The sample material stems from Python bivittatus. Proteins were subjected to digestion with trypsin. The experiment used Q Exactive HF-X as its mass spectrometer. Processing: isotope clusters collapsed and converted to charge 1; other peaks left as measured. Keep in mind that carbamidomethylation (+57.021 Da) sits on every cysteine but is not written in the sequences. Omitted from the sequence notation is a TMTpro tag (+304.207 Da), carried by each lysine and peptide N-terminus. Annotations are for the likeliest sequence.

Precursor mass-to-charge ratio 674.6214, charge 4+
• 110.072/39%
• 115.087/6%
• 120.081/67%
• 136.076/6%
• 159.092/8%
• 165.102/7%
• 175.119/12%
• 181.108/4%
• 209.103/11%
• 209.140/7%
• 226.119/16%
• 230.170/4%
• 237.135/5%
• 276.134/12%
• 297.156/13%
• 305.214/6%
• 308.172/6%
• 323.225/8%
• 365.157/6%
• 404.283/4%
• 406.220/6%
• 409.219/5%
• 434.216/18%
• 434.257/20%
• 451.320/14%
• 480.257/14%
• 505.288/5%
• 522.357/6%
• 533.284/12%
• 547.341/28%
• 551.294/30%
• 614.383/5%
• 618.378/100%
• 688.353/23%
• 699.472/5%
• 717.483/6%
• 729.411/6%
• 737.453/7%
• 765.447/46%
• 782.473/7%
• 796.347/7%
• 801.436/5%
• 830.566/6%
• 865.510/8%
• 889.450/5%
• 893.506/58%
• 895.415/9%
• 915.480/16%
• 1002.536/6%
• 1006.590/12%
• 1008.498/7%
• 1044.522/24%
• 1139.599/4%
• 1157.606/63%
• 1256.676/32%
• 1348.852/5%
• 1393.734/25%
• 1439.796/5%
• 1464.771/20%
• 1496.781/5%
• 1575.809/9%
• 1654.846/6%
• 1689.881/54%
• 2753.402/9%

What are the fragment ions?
{"y(1) +R": 175.119, "y(3) +AY": 409.219, "y(4) +A": 480.257, "y(5) +A": 551.294, "y(6) +H": 688.353, "y(7) +L": 801.436, "y(8) +N": 915.480, "y(9) +E": 1044.522, "y(10) +L": 1157.606, "y(11) +V": 1256.676, "y(12) +H": 1393.734, "y(13) +A": 1464.771, "y(15) +PQ": 1689.881, "b(1) +E": 434.257, "b(2) +I": 547.341, "b(3) +A": 618.378, "b(4) +F": 765.447, "b(5) +Q": 893.506, "b(6) +I": 1006.590, "b(10)": 1439.796, "y(10)-H2O": 1139.599, "y(14)-NH3": 1575.809, "a(4)": 737.453, "a(5)": 865.510, "internal AH-CO": 181.108, "internal AH": 209.103, "internal HV-CO": 209.140, "internal PQ": 226.119, "internal HV": 237.135, "internal FQ": 276.134, "internal PQA": 297.156, "internal AHV": 308.172, "internal PQAH": 434.216, "internal PQAHV": 533.284, "immonium H": 110.072, "immonium F": 120.081, "immonium Y": 136.076, "intact tag": 305.214}

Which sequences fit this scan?
- EIAFQIPQAHVLENLHAAAYR (99%)

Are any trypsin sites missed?
No, none.

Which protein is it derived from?
Cytochrome b-c1 complex subunit 2, mitochondrial (LOC103062051, A0A9F5IWR1), residues 164 to 184.

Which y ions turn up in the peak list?
y1, y3, y4, y5, y6, y7, y8, y9, y10, y11, y12, y13 and y15.